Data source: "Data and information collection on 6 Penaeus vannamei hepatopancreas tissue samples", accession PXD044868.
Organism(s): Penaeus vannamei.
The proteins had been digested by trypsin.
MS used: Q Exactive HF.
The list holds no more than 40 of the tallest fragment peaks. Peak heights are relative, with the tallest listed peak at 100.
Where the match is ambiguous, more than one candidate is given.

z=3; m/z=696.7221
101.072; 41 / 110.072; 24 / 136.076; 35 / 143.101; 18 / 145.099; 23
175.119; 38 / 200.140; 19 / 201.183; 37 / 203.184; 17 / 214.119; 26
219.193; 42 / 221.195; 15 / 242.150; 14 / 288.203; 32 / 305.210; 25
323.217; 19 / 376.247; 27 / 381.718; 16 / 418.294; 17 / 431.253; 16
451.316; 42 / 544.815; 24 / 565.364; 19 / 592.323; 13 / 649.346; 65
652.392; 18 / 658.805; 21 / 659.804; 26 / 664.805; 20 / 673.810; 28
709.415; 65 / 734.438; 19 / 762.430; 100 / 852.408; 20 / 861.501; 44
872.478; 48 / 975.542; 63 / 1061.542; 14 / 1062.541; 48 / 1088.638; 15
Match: (+304.21)-ASEGIVNLQYGSNK(+304.21)
Conf.: 0.99
Formula: C77[13C]14H150N24[15N]2O29
Theoretical neutral mass: 2087.1472 Da
Intensity explained: 54%
Backbone bonds with an ion: 12 of 13
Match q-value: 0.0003
Neutral mass: 2087.144 Da
Matched peaks: b5 (762.430) | y4 (709.415) | b4 (649.346) | b7 (975.542) | y5 (872.478) | b6 (861.501) | y1 (451.316) | imm Q (101.072) | imm Y (136.076) | b1 (376.247) | VN internal (214.119) | y2 (565.364) | a5 (734.438) | y3 (652.392) | b8 (1088.638) | LQ internal (242.150) | b3 (592.323)